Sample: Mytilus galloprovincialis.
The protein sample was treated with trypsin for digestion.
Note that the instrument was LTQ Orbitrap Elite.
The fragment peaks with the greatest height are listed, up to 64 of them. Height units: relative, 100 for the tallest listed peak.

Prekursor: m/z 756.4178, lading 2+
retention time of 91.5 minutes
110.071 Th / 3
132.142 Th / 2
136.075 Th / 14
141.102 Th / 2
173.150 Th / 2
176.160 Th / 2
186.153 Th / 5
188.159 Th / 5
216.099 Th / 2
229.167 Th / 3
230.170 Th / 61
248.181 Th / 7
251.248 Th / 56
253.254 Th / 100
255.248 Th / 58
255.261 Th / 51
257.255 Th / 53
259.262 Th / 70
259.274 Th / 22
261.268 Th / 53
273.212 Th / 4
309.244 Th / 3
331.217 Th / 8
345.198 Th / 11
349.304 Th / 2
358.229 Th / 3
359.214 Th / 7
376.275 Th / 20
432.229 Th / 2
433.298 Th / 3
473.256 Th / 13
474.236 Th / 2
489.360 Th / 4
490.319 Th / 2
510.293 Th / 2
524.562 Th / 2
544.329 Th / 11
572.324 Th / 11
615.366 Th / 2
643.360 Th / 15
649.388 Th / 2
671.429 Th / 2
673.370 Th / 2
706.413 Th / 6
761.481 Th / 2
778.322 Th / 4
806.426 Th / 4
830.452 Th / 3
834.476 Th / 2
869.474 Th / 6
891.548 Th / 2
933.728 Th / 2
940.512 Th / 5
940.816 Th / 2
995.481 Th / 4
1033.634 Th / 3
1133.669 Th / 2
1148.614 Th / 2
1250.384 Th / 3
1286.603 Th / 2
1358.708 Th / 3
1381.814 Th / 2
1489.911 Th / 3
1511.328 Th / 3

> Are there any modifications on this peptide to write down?
Yes, modified as follows: a TMT 6/10/11-plex tag on the N-terminus, carbamidomethylation on C7 and a TMT 6/10/11-plex tag on K9.

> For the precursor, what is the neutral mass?
M = (m/z − 1.00728) × 2 = 1510.821 Da.

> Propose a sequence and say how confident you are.
[TMT6plex]-ENVAYGC[Carbamidomethyl]IK[TMT6plex] (0.99)

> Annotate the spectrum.
230.17,whole tag
376.28,y1
643.36,b4
136.08,imm(Y)
473.26,b2
572.32,b3
544.33,a3
345.20,y4-NH3(2+)
331.22,a1
359.21,b1
869.47,y5
706.41,y4
940.51,y6
489.36,y2
806.43,b5
615.37,a4
649.39,y3

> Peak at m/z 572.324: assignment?
m/z 572.324: b3, the first 3 residues (ENV), charge 1+.